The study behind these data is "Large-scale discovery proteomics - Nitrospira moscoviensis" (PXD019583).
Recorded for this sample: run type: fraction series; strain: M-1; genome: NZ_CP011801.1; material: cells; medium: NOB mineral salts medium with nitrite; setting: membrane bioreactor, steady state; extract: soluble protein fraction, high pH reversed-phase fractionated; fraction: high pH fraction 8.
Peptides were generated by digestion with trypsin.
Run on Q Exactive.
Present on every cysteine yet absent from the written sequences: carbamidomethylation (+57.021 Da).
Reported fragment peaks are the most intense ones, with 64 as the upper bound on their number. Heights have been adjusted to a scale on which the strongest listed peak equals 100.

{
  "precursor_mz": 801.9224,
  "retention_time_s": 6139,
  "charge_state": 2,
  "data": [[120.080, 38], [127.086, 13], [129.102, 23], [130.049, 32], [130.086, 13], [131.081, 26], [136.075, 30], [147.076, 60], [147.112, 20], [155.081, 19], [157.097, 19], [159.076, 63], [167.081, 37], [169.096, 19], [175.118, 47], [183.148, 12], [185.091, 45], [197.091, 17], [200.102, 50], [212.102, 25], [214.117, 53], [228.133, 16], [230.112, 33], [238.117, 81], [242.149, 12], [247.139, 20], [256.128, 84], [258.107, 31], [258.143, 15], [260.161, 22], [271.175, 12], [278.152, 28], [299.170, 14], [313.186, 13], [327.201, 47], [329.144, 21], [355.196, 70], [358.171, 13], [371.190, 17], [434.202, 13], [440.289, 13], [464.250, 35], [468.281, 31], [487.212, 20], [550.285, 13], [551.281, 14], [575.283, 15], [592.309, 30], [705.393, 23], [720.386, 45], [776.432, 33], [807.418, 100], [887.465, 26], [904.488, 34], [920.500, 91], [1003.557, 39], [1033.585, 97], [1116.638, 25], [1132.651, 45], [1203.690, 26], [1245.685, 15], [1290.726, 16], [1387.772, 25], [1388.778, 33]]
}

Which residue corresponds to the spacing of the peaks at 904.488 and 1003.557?
Here the gap is 99.069, a match for valine (V) with its residue mass of 99.068.

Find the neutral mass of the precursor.
1601.830 Da, from (m/z − 1.00728) × 2.

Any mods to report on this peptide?
None.

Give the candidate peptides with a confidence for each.
SAAQELVQAIQSVMK [90%]

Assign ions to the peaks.
159.076 b2, 1003.557 y9, 464.250 y4, 904.488 y8, 230.112 b3, 776.432 y7, 592.309 y5, 278.152 y2, 887.465 y8-NH3, 131.081 a2, 1116.638 y10, 212.102 b3-H2O, 705.393 y6, 129.102 y1-H2O, 329.144 int AQE, 487.212 b5, 147.112 y1, 371.190 int QEL, 575.283 y5-NH3, 1245.685 y11, 299.170 int VQA, 313.186 int QAI, 358.171 b4, 130.086 y1-NH3

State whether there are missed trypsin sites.
Missed cleavages: none.

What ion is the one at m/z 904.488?
The peak at m/z 904.488 belongs to y8, i.e. the last 8 residues (QAIQSVMK), charge 1+.

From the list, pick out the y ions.
y1, y2, y4, y5, y6, y7, y8, y9, y10 and y11.